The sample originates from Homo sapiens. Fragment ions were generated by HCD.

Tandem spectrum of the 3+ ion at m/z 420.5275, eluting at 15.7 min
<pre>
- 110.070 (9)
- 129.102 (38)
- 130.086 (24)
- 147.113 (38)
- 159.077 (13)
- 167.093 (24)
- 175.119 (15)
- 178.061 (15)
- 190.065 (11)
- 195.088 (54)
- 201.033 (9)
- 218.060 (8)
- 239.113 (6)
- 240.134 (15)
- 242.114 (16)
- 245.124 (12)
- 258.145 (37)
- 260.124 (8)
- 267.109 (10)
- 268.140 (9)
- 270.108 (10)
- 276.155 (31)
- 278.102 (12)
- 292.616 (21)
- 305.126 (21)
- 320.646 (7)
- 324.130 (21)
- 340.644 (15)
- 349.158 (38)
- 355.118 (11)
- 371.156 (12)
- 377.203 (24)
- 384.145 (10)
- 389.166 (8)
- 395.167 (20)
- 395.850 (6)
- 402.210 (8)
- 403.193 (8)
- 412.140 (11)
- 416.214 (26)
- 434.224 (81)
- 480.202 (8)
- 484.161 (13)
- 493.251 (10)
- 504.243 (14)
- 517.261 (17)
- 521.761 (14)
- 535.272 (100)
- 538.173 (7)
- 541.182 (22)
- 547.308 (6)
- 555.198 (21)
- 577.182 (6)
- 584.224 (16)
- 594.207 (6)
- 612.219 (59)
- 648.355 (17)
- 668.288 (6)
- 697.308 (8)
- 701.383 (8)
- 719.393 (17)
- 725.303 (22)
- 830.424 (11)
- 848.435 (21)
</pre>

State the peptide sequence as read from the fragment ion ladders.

Precursor (3+) at m/z 420.5275: neutral mass 1258.561 Da.

y ladder (C-terminus first), start = water + proton (19.018):
y1 147.113: +128.095 = K
y2 276.155: +129.042 = E
y3 377.203: +101.048 = T
y4 434.224: +57.021 = G
y5 535.272: +101.048 = T
y6 648.355: +113.083 = L/I
y7 719.393: +71.038 = A
y8 848.435: +129.042 = E
Mass difference, last y ion to MH+: 411.13 = a gap (residues unknown)

b ladder, read from the N-terminal end, beginning with a proton (1.007):
b2 218.060: +217.053 = a mass that would fit C(+57.02) + G
b4 412.140: +194.080 = a mass that would fit G + H
b5 541.182: +129.042 = E
b6 612.219: +71.037 = A
b7 725.303: +113.084 = L/I

What the steps support is [217.053][194.080]EALTGTEK; they leave the rest open. Mass does not tell L from I, so L stands for either.

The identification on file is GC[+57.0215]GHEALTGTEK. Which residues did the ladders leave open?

217.053 Da is GC[+57.0215], whose residues add up to 217.052.
194.080 Da is GH, whose residues add up to 194.080.
The peptide's calculated mass is 1258.561 Da.

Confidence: 0.99
Fragment annotation: 147.11: y1 +K | 276.16: y2 +E | 377.20: y3 +T | 434.22: y4 +G | 535.27: y5 +T | 268.14: y5++ | 648.36: y6 +L | 719.39: y7 +A | 848.44: y8 +E | 493.25: y9++ +H | 521.76: y10++ +G | 218.06: b2 +GC[+57.0215] | 412.14: b4 +GH | 541.18: b5 +E | 612.22: b6 +A | 725.30: b7 +L | 129.10: y1-H2O | 130.09: y1-NH3 | 258.15: y2-H2O | 416.21: y4-H2O | 517.26: y5-H2O | 701.38: y7-H2O | 830.42: y8-H2O | 594.21: b6-H2O | 190.07: a2 | 384.15: a4 | 584.22: a6 | 697.31: a7 | 159.08: internal-TG | 167.09: internal-GH-CO | 195.09: internal-GH | 239.11: internal-HE-CO | 242.11: internal-TGT-H2O | 260.12: internal-TGT | 267.11: internal-HE | 324.13: internal-GHE | 355.12: internal-C[+57.0215]GH | 389.17: internal-TGTE | 395.17: internal-GHEA | 484.16: internal-C[+57.0215]GHE | 110.07: immonium H